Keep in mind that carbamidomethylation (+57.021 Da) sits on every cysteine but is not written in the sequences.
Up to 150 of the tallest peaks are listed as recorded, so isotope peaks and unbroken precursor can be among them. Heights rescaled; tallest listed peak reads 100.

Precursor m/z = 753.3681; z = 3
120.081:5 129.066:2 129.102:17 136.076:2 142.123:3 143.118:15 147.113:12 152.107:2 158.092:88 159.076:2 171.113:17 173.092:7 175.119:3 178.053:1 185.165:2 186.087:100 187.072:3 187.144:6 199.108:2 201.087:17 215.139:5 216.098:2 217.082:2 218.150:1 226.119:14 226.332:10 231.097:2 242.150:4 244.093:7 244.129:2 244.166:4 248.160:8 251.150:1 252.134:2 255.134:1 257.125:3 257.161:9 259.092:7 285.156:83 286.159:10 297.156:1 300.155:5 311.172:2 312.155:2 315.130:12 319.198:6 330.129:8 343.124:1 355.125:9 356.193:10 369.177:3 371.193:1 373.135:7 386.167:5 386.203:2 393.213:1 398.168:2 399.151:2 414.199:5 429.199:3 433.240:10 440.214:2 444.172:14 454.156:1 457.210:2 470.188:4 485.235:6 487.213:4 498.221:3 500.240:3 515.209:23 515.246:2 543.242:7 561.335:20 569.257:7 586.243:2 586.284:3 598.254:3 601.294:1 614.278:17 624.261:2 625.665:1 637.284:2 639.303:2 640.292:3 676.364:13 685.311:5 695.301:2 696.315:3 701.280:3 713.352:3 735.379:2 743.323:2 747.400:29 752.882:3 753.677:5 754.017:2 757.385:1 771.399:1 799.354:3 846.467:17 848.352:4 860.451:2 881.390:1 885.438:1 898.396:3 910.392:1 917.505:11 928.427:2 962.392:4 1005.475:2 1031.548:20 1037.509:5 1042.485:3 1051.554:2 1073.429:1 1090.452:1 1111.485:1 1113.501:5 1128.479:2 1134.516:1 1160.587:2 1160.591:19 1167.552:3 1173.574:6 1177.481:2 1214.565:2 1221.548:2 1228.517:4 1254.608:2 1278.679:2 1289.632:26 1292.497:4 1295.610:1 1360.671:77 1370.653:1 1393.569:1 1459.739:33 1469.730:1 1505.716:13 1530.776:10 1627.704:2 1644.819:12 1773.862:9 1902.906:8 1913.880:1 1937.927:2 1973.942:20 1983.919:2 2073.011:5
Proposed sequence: NAVAEENAVAEENAVADKNATK
Conf.: 99%
Elemental formula: C92H152N28O38
Theoretical neutral mass: 2257.0822 Da
Mass error: +0.1 ppm
Matched intensity: 75%
Bonds covered: 20 of 21
Protein: Outer kinetochore KNL1 complex subunit ZWINT (Zwint, Q8VIL3)
Residues: 13-34
Protein's organism: Rattus norvegicus
Fragment matches: 129.102 y1-H2O | 143.118 int(AV-CO) | 147.113 y1 | 158.092 a2 | 159.076 int(AD-CO) | 171.113 int(AV) | 173.092 int(AT) | 186.087 b2 | 187.072 int(AD) | 201.087 int(AE) | 216.098 int(EN-CO) | 231.097 int(EE-CO) | 242.150 int(AVA) | 244.093 int(EN) | 244.129 int(DK) | 248.160 y2 | 257.161 a3 | 259.092 int(EE) | 285.156 b3 | 286.159 b3 M+1 | 300.155 int(VAE) | 315.130 int(ENA) | 319.198 y3 | 330.129 int(AEE) | 355.125 int(EEN-H2O) | 356.193 b4 | 371.193 int(AVAE) | 373.135 int(EEN) | 414.199 int(ENAV) | 429.199 int(VAEE) | 433.240 y4 | 444.172 int(AEEN) | 485.235 b5 | 561.335 y5 | 586.284 a6 | 614.278 b6 | 676.364 y6 | 747.400 y7 | 757.385 y15-NH3²⁺ | 799.354 b8 | 846.467 y8 | 917.505 y9 | 1031.548 y10 | 1160.591 y11 | 1289.632 y12 | 1360.671 y13 | 1459.739 y14 | 1530.776 y15 | 1644.819 y16 | 1773.862 y17 | 1902.906 y18 | 1973.942 y19 | 2073.011 y20
Probable co-eluting peptide: LTDSQNFDEYM[+15.9949]K/2 at m/z 753.82, with 215.139 b2 | 457.210 y3 | 701.280 y5 | 848.352 y6 | 962.392 y7 | 1090.452 y8 | 1177.481 y9

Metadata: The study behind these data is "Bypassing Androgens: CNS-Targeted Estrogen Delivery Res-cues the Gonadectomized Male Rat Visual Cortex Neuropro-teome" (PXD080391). The sample comes from Rattus norvegicus. The study asks how androgen deprivation by orchiectomy changes the visual cortex proteome of male Brown Norway rats. It also tests whether brain-targeted estradiol delivery from DHED prodrug eye drops reverses these changes. The discovery comparison is intact (naive) versus orchiectomized rats, n=5 each; a second set compares orchiectomized rats given DHED or vehicle eye drops for 21 days. The sample: strain: Brown Norway; material: visual cortex; treatment: orchiectomy. Digest: trypsin. Tandem mass spectra were obtained on Orbitrap Exploris 480.